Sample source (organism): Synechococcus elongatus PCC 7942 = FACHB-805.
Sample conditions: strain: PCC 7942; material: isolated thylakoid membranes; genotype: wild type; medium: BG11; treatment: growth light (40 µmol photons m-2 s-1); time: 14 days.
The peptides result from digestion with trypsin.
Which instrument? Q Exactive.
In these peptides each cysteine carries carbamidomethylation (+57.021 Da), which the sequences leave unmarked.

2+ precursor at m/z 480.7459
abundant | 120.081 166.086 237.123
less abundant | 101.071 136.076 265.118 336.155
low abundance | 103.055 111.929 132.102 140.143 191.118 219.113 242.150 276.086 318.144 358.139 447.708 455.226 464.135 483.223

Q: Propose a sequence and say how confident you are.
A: TYAFLQAF
Assignment confidence: very high, 99%

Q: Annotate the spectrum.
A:
166.086	y1
237.123	y2
265.118	b2
336.155	b3
483.223	b4
219.113	y2-18
318.144	b3-18
455.226	a4
242.150	int LQ
101.071	Imm-Q
120.081	Imm-F
136.076	Imm-Y

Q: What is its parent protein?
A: DUF3887 domain-containing protein (Synpcc7942_0593, Q31QP4), residues 49 to 56.

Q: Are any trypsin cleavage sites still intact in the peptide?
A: Zero.

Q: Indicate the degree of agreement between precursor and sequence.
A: By calculation the m/z is 480.7449, which means an error of +2.1 ppm.